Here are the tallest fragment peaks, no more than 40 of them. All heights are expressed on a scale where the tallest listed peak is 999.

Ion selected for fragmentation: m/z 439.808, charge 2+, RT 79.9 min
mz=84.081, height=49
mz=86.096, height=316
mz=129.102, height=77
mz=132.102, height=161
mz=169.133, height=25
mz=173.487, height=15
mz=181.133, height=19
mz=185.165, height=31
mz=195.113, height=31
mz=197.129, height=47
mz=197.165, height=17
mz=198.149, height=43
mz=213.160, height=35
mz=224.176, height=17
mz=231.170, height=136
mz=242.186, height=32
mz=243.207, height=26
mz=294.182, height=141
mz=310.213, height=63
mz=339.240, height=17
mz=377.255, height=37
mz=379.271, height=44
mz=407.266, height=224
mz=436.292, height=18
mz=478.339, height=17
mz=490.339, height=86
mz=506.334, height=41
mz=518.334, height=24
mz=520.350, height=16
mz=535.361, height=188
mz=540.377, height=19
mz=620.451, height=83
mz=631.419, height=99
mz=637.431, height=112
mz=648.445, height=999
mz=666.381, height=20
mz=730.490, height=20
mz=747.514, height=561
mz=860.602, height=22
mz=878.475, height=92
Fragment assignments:
132.10 → y1 +L
231.17 → y2 +V
540.38 → y5 +PVL
637.43 → y6 +P
242.19 → b2 +KL
339.24 → b3 +P
436.29 → b4 +P
535.36 → b5 +V
648.45 → b6 +L
747.51 → b7 +V
213.16 → y2-H2O
224.18 → b2-H2O
518.33 → b5-NH3
631.42 → b6-NH3
730.49 → b7-NH3
620.45 → a6
169.13 → internal-PV-CO
195.11 → internal-PP
197.13 → internal-PV
294.18 → internal-PPV
310.21 → internal-PVL
407.27 → internal-LPPV
506.33 → internal-PPVLV
84.08 → immonium K-NH3
86.10 → immonium L/I
Sequence: KLPPVLVL [very strong]
Formula: C44H79N9O9 | Theoretical neutral mass: 877.6001 Da | Bond coverage: 6 of 7 | Source protein: Ubiquitin carboxyl-terminal hydrolase 10 (USP10, Q14694) | Protein positions: 677-684 | Species: Homo sapiens | Precursor neutral mass: 877.601 Da | Residues the ladder does not order: K1-L2

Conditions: Derived from Homo sapiens. Experimental condition: run type: fraction series; strain: SK-N-MC expressing HLA-A*02:01; material: cells; health: Ewing sarcoma; treatment: untreated; extract: HLA class I peptides (bb7.2 immunoprecipitation); fraction: 2. These peptides were analyzed without prior protease digestion. Mass spectrometer: Orbitrap Fusion.